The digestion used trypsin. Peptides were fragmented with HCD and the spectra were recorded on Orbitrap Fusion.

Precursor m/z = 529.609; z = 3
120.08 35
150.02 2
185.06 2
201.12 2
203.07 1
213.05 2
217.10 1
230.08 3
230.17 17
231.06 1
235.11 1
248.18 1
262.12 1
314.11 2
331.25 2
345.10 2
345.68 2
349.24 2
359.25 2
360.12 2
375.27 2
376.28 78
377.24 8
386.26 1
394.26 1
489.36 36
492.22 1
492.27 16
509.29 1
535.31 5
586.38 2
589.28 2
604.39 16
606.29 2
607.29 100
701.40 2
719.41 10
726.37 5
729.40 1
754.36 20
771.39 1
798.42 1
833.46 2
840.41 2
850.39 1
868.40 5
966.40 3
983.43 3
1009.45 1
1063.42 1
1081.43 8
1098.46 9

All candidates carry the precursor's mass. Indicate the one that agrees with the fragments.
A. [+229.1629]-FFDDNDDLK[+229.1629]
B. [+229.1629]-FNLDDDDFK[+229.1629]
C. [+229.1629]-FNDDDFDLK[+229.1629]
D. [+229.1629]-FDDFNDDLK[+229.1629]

Answer D: [+229.1629]-FDDFNDDLK[+229.1629]. Matched b and y ion counts: 10 for A, 3 for B, 6 for C and 12 for D.

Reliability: very high, 99%
Peaks accounted for: 607.29: b3, 376.28: y1, 489.36: y2, 120.08: imm. F, 754.36: b4, 230.17: cleaved tag, 492.27: b2, 604.39: y3, 719.41: y4, 1098.46: b7, 1081.43: b7-NH3, 377.24: b1, 868.40: b5, 726.37: a4, 230.08: internal ND, 983.43: b6, 966.40: b6-NH3, 701.40: y4-H2O, 349.24: a1, 589.28: b3-H2O, 586.38: y3-H2O, 359.25: y1-NH3, 840.41: a5, 833.46: y5, 345.10: internal NDD, 231.06: internal DD, 262.12: internal FN, 203.07: internal DD-CO, 850.39: b5-H2O